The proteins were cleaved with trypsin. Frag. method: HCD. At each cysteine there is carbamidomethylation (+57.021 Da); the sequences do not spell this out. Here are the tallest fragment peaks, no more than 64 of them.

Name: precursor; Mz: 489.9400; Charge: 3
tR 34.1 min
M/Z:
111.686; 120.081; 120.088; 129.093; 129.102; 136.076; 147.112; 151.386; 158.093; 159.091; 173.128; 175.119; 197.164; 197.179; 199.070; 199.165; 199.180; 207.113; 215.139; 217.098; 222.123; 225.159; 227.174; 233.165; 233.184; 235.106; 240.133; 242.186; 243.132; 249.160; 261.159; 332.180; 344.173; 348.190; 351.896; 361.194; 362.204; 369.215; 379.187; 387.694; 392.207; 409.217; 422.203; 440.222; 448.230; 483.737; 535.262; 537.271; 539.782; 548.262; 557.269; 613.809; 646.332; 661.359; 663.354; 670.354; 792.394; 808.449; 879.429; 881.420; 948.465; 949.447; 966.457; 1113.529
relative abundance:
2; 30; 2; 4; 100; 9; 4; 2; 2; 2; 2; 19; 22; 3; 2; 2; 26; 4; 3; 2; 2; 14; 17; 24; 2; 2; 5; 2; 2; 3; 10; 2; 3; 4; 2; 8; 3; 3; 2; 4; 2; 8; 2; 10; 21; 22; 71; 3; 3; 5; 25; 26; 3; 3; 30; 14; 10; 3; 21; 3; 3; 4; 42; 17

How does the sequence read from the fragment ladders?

For precursor m/z 489.9400 and charge 3+: neutral mass 1466.798 Da.

y series, read from the C-terminus, beginning at water plus a proton (19.018):
y1 175.119: +156.101 = R
y2 361.194: +186.075 = W
y3 448.230: +87.036 = S
y4 535.262: +87.032 = S
y5 663.354: +128.092 = K
y6 792.394: +129.040 = E
y7 879.429: +87.035 = S
y8 966.457: +87.028 = S
y9 1113.529: +147.072 = F
From: last y ion; to: whole peptide (MH+); difference: 354.28 = a gap, left open

These singly charged ions give only part of the sequence: [gap 354.28]FSSEKSSWR.

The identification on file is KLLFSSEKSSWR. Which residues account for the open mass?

KLL accounts for the 354.28 gap (calc. 354.263).
The peptide's calculated mass is 1466.788 Da.

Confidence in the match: good
Fragment assignments:
535.262 y4
966.457 y8
663.354 y5
120.081 imm(F)
613.809 y10++
199.180 LL-CO internal
557.269 y9++
233.165 LF-CO internal
483.737 y8++
448.230 y3
879.429 y7
175.119 y1
1113.529 y9
227.174 LL internal
670.354 y11++
225.159 b2-NH3
440.222 y7++
792.394 y6
261.159 LF internal
361.194 y2
548.262 y9-H2O++
387.694 y6-H2O++
949.447 y8-NH3
207.113 FS-CO internal
348.190 LFS internal
344.173 y2-NH3
646.332 y5-NH3
242.186 b2
332.180 y5++
235.106 FS internal
158.093 y1-NH3
159.091 imm(W)
217.098 FS-H2O internal